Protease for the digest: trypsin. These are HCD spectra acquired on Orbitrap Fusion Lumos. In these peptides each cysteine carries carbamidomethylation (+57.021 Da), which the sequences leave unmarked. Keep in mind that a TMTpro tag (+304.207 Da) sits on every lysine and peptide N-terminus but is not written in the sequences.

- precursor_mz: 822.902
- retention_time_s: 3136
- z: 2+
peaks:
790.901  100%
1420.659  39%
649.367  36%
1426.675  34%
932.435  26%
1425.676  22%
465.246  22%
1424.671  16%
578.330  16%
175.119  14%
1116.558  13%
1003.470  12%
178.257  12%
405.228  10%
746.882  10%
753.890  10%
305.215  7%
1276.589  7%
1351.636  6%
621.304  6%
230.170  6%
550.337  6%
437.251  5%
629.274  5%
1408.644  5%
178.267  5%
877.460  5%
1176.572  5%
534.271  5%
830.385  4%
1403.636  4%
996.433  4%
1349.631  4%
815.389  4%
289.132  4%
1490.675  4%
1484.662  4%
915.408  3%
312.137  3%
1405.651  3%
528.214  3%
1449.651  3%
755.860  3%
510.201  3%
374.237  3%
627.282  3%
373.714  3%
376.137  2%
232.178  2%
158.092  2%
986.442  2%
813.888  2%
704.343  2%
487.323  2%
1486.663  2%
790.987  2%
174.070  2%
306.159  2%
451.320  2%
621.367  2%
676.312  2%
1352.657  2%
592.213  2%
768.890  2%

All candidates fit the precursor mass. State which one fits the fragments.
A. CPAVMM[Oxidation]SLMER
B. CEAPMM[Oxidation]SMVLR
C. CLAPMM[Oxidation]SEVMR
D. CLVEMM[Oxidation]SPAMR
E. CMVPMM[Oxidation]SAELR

Answer: C (CLAPMM[Oxidation]SEVMR). Ion types: b and y; matched: 2 for A, 2 for B, 10 for C, 4 for D and 2 for E.

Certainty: good
Alternatives: CLAPM[Oxidation]MSEVMR, speculative
Peak labels for the leading candidate:
prec-CH4SO(2+) 790.901
b3 649.367
y8-CH4SO 932.435
b1 465.246
b2 578.330
y1 175.119
y10-CH4SO 1116.558
y9-CH4SO 1003.470
y3 405.228
whole tag 305.215
y5 621.304
a2 550.337
a1 437.251
b5 877.460
b8-CH4SO 1176.572
y4 534.271
y8 996.433
y2-NH3 289.132
int(PMM[Oxidation]) 376.137
y1-NH3 158.092
prec-H2O(2+) 813.888
y6-CH4SO 704.343
y2 306.159
a3 621.367
int(PMM[Oxidation]SE) 592.213